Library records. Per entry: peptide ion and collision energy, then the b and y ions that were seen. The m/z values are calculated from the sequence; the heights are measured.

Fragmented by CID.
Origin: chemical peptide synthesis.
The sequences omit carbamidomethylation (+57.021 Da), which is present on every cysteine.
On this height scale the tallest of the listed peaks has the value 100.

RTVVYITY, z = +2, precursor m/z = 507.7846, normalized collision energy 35
732.440 (100) = b6; 833.488 (90) = b7; 283.129 (68) = y2; 417.248 (61) = b7++; 182.081 (50) = y1
619.356 (28) = b5; 396.213 (17) = y3; 456.293 (15) = b4; 559.276 (12) = y4; 658.345 (8) = y5
366.724 (7) = b6++; 357.224 (3) = b3; 310.182 (1) = b5++

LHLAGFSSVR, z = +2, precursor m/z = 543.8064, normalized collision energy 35
836.462 (100) = y8; 723.378 (56) = y7; 251.150 (55) = b2; 364.234 (40) = b3; 652.341 (28) = y6
487.264 (22) = y9++; 435.271 (12) = b4; 492.293 (8) = b5; 448.251 (5) = y4; 595.320 (5) = y5
639.361 (5) = b6; 361.219 (2) = y3; 726.393 (2) = b7; 175.119 (1) = y1; 407.216 (1) = b8++
912.494 (1) = b9

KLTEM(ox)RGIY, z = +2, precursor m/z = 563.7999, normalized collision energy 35
473.263 (100) = b8++; 885.413 (64) = y7; 998.498 (45) = y8; 655.323 (27) = y5; 472.277 (14) = b4
784.366 (11) = y6; 242.186 (9) = b2; 499.752 (5) = y8++; 508.288 (5) = y4; 182.081 (2) = y1
343.234 (2) = b3; 388.210 (2) = b6++; 416.721 (2) = b7++; 945.519 (2) = b8

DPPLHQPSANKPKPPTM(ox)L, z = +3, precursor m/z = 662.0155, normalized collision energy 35
799.438 (100) = y7; 574.291 (50) = y5; 886.480 (50) = y16++; 641.831 (25) = b12++; 837.953 (25) = y15++

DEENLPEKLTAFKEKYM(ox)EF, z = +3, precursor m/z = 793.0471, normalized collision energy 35
888.948 (100) = y14++; 1002.511 (29) = y16++; 711.852 (26) = y11++; 945.490 (20) = y15++; 601.246 (18) = b5
1067.032 (18) = y17++; 775.900 (14) = y12++; 733.323 (13) = y5; 862.365 (13) = y6; 1068.521 (13) = b9
1208.566 (11) = y9; 990.460 (9) = y7; 488.162 (8) = b4; 758.388 (7) = b13++; 1042.006 (7) = b17++
569.268 (6) = y8++; 605.228 (6) = y4; 1137.529 (6) = y8; 245.077 (5) = b2; 968.489 (5) = b16++
374.119 (4) = b3; 442.164 (4) = y3; 585.288 (4) = b10++; 698.299 (4) = b6; 822.909 (4) = b14++
1106.528 (4) = b18++; 495.734 (3) = y7++; 604.786 (3) = y9++; 620.806 (3) = b11++; 655.310 (3) = y10++
694.341 (3) = b12++; 886.957 (3) = b15++; 1240.606 (3) = b11; 534.764 (2) = b9++; 955.437 (2) = b8
1169.568 (2) = b10; 1309.613 (2) = y10; 1387.674 (2) = b12; 295.129 (1) = y2; 827.342 (1) = b7
840.421 (1) = y13++

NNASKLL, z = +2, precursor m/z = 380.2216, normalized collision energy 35
531.350 (100) = y5; 229.093 (57) = b2; 460.313 (45) = y4; 300.130 (30) = b3; 628.341 (29) = b6
132.102 (25) = y1; 245.186 (10) = y2; 373.281 (10) = y3; 323.200 (8) = y6++; 515.257 (8) = b5
314.674 (3) = b6++; 645.393 (3) = y6; 387.162 (1) = b4

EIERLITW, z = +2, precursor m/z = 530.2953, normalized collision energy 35
306.145 (100) = y2; 754.446 (46) = b6; 205.097 (30) = y1; 855.493 (27) = b7; 419.229 (18) = y3
817.457 (7) = y6; 641.362 (4) = b5; 428.250 (3) = b7++; 688.414 (3) = y5; 243.134 (2) = b2

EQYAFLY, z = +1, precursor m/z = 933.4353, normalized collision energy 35
752.361 (100) = b6; 639.277 (30) = b5; 676.334 (8) = y5; 492.209 (4) = b4; 421.172 (2) = b3
513.271 (2) = y4; 804.393 (2) = y6; 442.234 (1) = y3

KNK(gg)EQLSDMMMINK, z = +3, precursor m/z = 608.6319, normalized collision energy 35
969.420 (100) = y8; 529.267 (90) = b8++; 428.238 (86) = b6++; 636.321 (80) = y5; 725.828 (79) = b11++
882.388 (72) = y7; 471.754 (67) = b7++; 782.370 (56) = b12++; 767.361 (54) = y6; 505.280 (50) = y4
855.468 (50) = b6; 660.308 (47) = b10++; 594.788 (45) = b9++; 839.391 (43) = b13++; 742.384 (31) = b5
371.696 (26) = b5++; 374.240 (26) = y3; 261.156 (25) = y2; 485.283 (19) = b3; 848.397 (19) = y13++
1082.504 (19) = y9; 541.756 (17) = y9++; 614.326 (10) = b4; 384.184 (9) = y6++; 791.375 (7) = y12++
307.666 (6) = b4++; 942.500 (6) = b7; 243.145 (5) = b2; 670.306 (5) = y11++; 187.624 (4) = y3++
318.664 (4) = y5++; 441.698 (3) = y7++; 253.144 (2) = y4++; 1057.527 (2) = b8; 1188.568 (2) = b9

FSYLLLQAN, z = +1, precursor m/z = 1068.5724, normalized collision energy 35
936.519 (100) = b8; 865.482 (49) = b7; 737.423 (43) = b6; 624.339 (16) = b5; 921.504 (9) = y8
834.472 (7) = y7; 558.325 (6) = y5; 445.241 (5) = y4; 511.255 (4) = b4; 671.409 (3) = y6
398.171 (2) = b3

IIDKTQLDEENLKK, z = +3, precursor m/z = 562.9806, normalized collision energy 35
730.883 (100) = y12++; 787.425 (29) = y13++; 673.370 (7) = y11++; 760.420 (4) = y6; 227.175 (3) = b2
380.714 (3) = y6++; 609.322 (3) = y10++; 875.447 (3) = y7; 927.515 (3) = b8; 502.335 (2) = y4
631.377 (2) = y5; 699.404 (2) = b6; 438.227 (1) = y7++; 494.769 (1) = y8++; 812.488 (1) = b7

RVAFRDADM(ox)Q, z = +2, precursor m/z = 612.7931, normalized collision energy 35
466.241 (100) = b8++; 373.209 (23) = b6++; 595.203 (16) = y5; 539.759 (8) = b9++; 745.410 (6) = b6
931.474 (5) = b8; 294.112 (4) = y2; 315.695 (2) = b5++; 474.282 (2) = b4; 480.176 (2) = y4
630.383 (2) = b5; 256.177 (1) = b2; 327.214 (1) = b3; 534.743 (1) = y9++; 1068.478 (1) = y9

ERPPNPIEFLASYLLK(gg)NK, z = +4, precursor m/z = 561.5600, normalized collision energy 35
720.398 (100) = y11++; 550.647 (54) = y13+++; 655.877 (34) = y10++; 402.722 (22) = b7++; 825.467 (20) = y13++
525.801 (15) = y8++; 594.299 (10) = b5; 582.343 (9) = y9++; 388.564 (8) = y9+++; 616.378 (8) = y4
346.180 (7) = b6++; 467.243 (7) = b8++; 490.282 (6) = y7++; 503.294 (6) = y3; 597.319 (6) = b10++
776.940 (5) = y12++; 437.587 (4) = y10+++; 480.601 (4) = y11+++; 540.777 (4) = b9++; 588.661 (4) = y14+++
729.462 (4) = y5; 365.235 (3) = y5++; 446.766 (3) = y6++; 261.156 (2) = y2; 308.692 (2) = y4++
653.363 (2) = y16+++; 757.886 (2) = b13++; 814.428 (2) = b14++; 518.296 (1) = y12+++; 632.838 (1) = b11++
676.354 (1) = b12++; 705.397 (1) = y17+++; 804.436 (1) = b7